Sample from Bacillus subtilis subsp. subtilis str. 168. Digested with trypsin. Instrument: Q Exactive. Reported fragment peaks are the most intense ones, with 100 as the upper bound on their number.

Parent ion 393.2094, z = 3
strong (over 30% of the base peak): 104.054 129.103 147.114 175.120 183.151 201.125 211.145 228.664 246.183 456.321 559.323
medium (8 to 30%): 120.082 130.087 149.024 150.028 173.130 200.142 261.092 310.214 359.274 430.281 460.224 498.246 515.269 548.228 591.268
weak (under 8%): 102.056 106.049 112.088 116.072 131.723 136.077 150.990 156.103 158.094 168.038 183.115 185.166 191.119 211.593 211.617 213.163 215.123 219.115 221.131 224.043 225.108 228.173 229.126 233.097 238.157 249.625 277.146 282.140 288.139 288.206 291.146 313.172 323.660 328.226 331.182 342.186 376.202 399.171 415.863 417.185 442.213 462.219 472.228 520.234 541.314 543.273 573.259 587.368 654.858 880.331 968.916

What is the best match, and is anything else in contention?
AKMEMMPLVK 99%

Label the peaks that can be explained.
102.056,imm. E
104.054,imm. M
129.103,y1-H2O
130.087,y1-NH3
147.114,y1
183.115,b2-NH3
200.142,b2
228.173,y2-H2O
228.664,y4++
246.183,y2
310.214,PLV internal
313.172,b3-H2O
331.182,b3
342.186,MPL internal
442.213,b4-H2O
456.321,y4
460.224,b4
520.234,KMEM internal
573.259,b5-H2O
587.368,y5
591.268,b5

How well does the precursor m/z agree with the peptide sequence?
Calc. m/z 393.2096, error -0.4 ppm.

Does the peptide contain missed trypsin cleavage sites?
The missed-cleavage count is 1, with no cut after K2.